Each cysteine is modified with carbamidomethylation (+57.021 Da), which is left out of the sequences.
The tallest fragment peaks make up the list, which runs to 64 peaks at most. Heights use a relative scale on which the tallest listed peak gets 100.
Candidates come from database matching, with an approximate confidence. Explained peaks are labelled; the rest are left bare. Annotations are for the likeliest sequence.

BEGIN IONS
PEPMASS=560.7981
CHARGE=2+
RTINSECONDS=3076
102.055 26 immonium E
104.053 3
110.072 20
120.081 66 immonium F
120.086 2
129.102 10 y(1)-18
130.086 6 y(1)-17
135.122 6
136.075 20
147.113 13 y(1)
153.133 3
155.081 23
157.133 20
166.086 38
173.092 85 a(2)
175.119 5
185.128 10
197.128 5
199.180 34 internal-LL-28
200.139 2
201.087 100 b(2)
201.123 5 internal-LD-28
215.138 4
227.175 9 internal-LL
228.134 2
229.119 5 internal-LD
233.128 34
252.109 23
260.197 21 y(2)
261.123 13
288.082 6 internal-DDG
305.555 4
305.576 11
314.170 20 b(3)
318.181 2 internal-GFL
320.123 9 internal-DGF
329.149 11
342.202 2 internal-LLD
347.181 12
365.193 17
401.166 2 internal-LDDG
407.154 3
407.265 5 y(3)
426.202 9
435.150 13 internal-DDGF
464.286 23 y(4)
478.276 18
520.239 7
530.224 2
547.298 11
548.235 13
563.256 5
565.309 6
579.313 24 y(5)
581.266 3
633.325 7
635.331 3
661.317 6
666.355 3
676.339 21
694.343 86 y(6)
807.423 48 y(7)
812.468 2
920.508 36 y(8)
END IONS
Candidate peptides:
1) AELLDDGFLK	0.99
Calculated mass: 1119.5812 Da
Precursor mass error: +0.4 ppm
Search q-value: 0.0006
Source protein: Collagen alpha-1(VI) chain (Col6a1, Q04857)
Organism: Mus musculus
Residues whose order the peaks leave open: A1-E2

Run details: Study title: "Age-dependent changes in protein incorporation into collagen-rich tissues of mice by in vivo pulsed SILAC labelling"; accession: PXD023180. The sample originates from Mus musculus. Experimental condition: treatment: pulsed SILAC heavy lysine diet. The sample was digested using trypsin. The peptide ions were fragmented by HCD.